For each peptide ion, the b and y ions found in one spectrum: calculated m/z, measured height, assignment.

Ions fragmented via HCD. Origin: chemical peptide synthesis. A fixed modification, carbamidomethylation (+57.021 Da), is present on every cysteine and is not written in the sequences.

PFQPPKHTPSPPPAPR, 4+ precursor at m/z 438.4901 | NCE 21
* 220.6344 / 1 = y4++
* 245.1284 / 5 = b2
* 269.1608 / 12 = y5++
* 272.1717 / 3 = y2
* 311.8362 / 1 = b8+++
* 317.6872 / 62 = y6++
* 343.2088 / 4 = y3
* 344.1871 / 1 = b9+++
* 361.2032 / 1 = y7++
* 373.1870 / 21 = b3
* 373.1978 / 21 = b10+++
* 405.5487 / 79 = b11+++
* 409.7296 / 1 = y8++
* 437.8997 / 49 = b12+++
* 440.2616 / 100 = y4
* 460.2534 / 1 = y9++
* 460.2578 / 1 = y13+++
* 467.2507 / 6 = b8++
* 470.2506 / 4 = b13+++
* 493.9296 / 1 = b14+++
* 515.7771 / 3 = b9++
* 537.3143 / 58 = y5
* 551.9669 / 2 = y15+++
* 559.2931 / 38 = b10++
* 607.8195 / 10 = b11++
* 634.3671 / 10 = y6
* 689.8831 / 1 = y13++
* 721.3992 / 1 = y7

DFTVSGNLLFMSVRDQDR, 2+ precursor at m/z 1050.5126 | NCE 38
* 175.1190 / 100 = y1
* 263.1026 / 55 = b2
* 290.1459 / 3 = y2
* 364.1503 / 64 = b3
* 418.2045 / 89 = y3
* 463.2187 / 7 = b4
* 533.2314 / 20 = y4
* 550.2507 / 3 = b5
* 577.2746 / 3 = y9++
* 633.8166 / 3 = y10++
* 690.3586 / 11 = y11++
* 721.3151 / 3 = b7
* 775.8908 / 5 = y13++
* 819.4069 / 8 = y14++
* 834.3992 / 12 = b8
* 868.9410 / 3 = y15++
* 919.4649 / 9 = y16++
* 992.9991 / 60 = y17++
* 1567.7937 / 3 = b14

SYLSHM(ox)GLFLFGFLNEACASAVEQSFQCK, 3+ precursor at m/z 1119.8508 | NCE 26
* 307.1435 / 42 = y2
* 435.2020 / 16 = y3
* 582.2704 / 34 = y4
* 669.3025 / 45 = y5
* 758.8683 / 13 = b13++
* 797.3610 / 37 = y6
* 905.4186 / 16 = b8
* 926.4036 / 100 = y7
* 936.9531 / 18 = b16++
* 1025.4720 / 71 = y8
* 1052.4869 / 34 = b9
* 1096.5092 / 47 = y9
* 1165.5710 / 53 = b10
* 1183.5413 / 82 = y10
* 1254.5784 / 78 = y11
* 1312.6394 / 20 = b11
* 1414.6090 / 39 = y12
* 1485.6461 / 52 = y13
* 1516.7294 / 38 = b13

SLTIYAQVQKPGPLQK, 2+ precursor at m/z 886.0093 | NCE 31
* 147.1128 / 10 = y1
* 201.1234 / 26 = b2
* 275.1714 / 6 = y2
* 302.1711 / 46 = b3
* 415.2551 / 12 = b4
* 485.3082 / 8 = y4
* 542.3297 / 6 = y5
* 578.3184 / 6 = b5
* 597.3537 / 8 = y11++
* 639.3824 / 100 = y6
* 678.8853 / 20 = y12++
* 767.4774 / 24 = y7
* 785.9512 / 8 = y14++
* 895.5359 / 17 = y8
* 994.6044 / 34 = y9
* 1122.6630 / 15 = y10
* 1193.7001 / 35 = y11
* 1356.7634 / 37 = y12

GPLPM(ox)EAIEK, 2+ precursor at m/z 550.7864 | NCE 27
* 147.1128 / 3 = y1
* 155.0815 / 47 = b2
* 268.1656 / 27 = b3
* 276.1554 / 3 = y2
* 365.2183 / 1 = b4
* 389.2395 / 1 = y3
* 417.2073 / 61 = y7++
* 460.2766 / 2 = y4
* 473.7493 / 8 = y8++
* 512.2537 / 1 = b5
* 522.2757 / 3 = y9++
* 589.3192 / 2 = y5
* 641.2963 / 1 = b6
* 712.3334 / 1 = b7
* 736.3546 / 3 = y6
* 825.4175 / 2 = b8
* 833.4073 / 100 = y7
* 946.4914 / 9 = y8
* 954.4601 / 2 = b9

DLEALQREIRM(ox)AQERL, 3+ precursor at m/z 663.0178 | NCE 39
* 132.1019 / 21 = y1
* 229.1183 / 100 = b2
* 288.2030 / 36 = y2
* 358.1609 / 47 = b3
* 417.2456 / 7 = y3
* 429.1980 / 22 = b4
* 460.2426 / 13 = y7++
* 516.7845 / 14 = y8++
* 542.2820 / 16 = b5
* 545.3042 / 14 = y4
* 581.3058 / 4 = y9++
* 612.8384 / 21 = b10++
* 616.3413 / 39 = y5
* 826.4418 / 15 = b7
* 955.4843 / 37 = b8

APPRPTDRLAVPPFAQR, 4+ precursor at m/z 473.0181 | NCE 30
* 169.0972 / 6 = b2
* 175.1190 / 6 = y1
* 187.6110 / 1 = y3++
* 261.1452 / 1 = y4++
* 266.1499 / 1 = b3
* 303.1775 / 4 = y2
* 309.6715 / 5 = y5++
* 310.6794 / 1 = b6++
* 335.5261 / 1 = b9+++
* 358.1979 / 17 = y6++
* 359.2051 / 2 = b10+++
* 374.2146 / 22 = y3
* 392.2279 / 4 = b11+++
* 422.2510 / 1 = b4
* 424.5788 / 2 = b12+++
* 446.2434 / 1 = b8++
* 502.7854 / 2 = b9++
* 521.2831 / 19 = y4
* 538.3040 / 15 = b10++
* 541.9741 / 1 = y14+++
* 574.3250 / 100 = y15+++
* 577.8433 / 2 = y10++
* 587.8382 / 94 = b11++
* 606.6760 / 23 = y16+++
* 618.3358 / 22 = y5
* 620.3515 / 1 = b6
* 636.3646 / 1 = b12++
* 715.3886 / 2 = y6
* 734.4070 / 2 = y13++
* 758.4252 / 2 = b14++
* 998.5782 / 1 = y9

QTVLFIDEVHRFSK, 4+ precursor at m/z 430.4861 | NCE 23
* 147.1128 / 8 = y1
* 230.1135 / 3 = b2
* 234.1448 / 1 = y2
* 329.1819 / 7 = b3
* 337.6903 / 3 = y5++
* 339.8419 / 5 = y8+++
* 377.5366 / 11 = y9+++
* 426.5594 / 12 = y10+++
* 442.2660 / 15 = b4
* 451.7458 / 12 = y7++
* 464.2541 / 4 = y11+++
* 497.2769 / 4 = y12+++
* 509.2592 / 100 = y8++
* 537.3143 / 6 = y4
* 565.8013 / 49 = y9++
* 589.3344 / 13 = b5
* 639.3355 / 27 = y10++
* 674.3733 / 3 = y5
* 695.8775 / 7 = y11++

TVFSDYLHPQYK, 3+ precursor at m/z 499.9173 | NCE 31
* 147.1128 / 10 = y1
* 201.1234 / 42 = b2
* 310.1761 / 19 = y2
* 336.6768 / 2 = y5++
* 393.2189 / 2 = y6++
* 438.2347 / 7 = y3
* 474.7505 / 12 = y7++
* 532.2640 / 14 = y8++
* 535.2875 / 100 = y4
* 575.7800 / 34 = y9++
* 649.3142 / 54 = y10++
* 672.3464 / 33 = y5
* 785.4304 / 18 = y6
* 948.4938 / 15 = y7
* 1063.5208 / 19 = y8
* 1150.5527 / 17 = y9

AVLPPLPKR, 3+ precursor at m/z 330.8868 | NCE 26
* 171.1128 / 12 = b2
* 175.1190 / 4 = y1
* 200.6370 / 1 = y3++
* 257.1790 / 1 = y4++
* 284.1969 / 1 = b3
* 303.2139 / 1 = y2
* 305.7054 / 12 = y5++
* 354.2318 / 100 = y6++
* 381.2496 / 1 = b4
* 400.2667 / 10 = y3
* 410.7738 / 8 = y7++
* 478.3024 / 1 = b5
* 513.3508 / 3 = y4
* 610.4035 / 56 = y5
* 707.4563 / 5 = y6